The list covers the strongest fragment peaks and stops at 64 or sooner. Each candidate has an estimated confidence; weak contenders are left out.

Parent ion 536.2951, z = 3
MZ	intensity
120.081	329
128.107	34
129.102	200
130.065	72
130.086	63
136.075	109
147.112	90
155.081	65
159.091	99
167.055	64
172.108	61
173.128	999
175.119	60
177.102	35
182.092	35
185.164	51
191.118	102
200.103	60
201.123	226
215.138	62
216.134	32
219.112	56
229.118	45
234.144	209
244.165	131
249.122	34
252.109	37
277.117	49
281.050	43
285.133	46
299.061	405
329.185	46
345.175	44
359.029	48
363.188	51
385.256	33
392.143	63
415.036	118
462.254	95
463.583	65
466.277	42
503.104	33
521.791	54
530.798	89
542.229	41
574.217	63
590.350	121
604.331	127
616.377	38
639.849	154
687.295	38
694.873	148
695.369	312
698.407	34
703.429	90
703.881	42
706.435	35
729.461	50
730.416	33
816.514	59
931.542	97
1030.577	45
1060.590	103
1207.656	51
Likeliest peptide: SLQAFEDLLKVESK (confident)
Chemical formula: C72H119N17O24
Calculated mass: 1605.8614 Da
Intensity explained: 68%
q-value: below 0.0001
Taxon: Nasonia vitripennis
Order not fixed by the main ion series: S1-L2
Annotated peaks:
120.081	Imm-F
129.102	y1-H2O
130.086	y1-NH3
147.112	y1
172.108	int QA-CO
173.128	a2
191.118	int AF-CO
200.103	int QA
201.123	b2
216.134	y2-H2O
219.112	int AF
229.118	int DL
234.144	y2
249.122	int FE-CO
277.117	int FE
329.185	b3
345.175	y3-H2O
363.188	y3
392.143	int FED
462.254	y4
466.277	y8^2+
521.791	y9-H2O^2+
530.798	y9^2+
590.350	y5
604.331	y10^2+
639.849	y11^2+
694.873	y12-H2O^2+
695.369	y12-NH3^2+
703.429	y6
703.881	y12^2+
816.514	y7
931.542	y8
1060.590	y9
1207.656	y10

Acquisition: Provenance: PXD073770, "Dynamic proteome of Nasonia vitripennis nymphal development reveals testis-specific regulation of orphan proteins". The sample originates from Nasonia vitripennis. The digest was prepared with trypsin. Acquired on Q Exactive HF.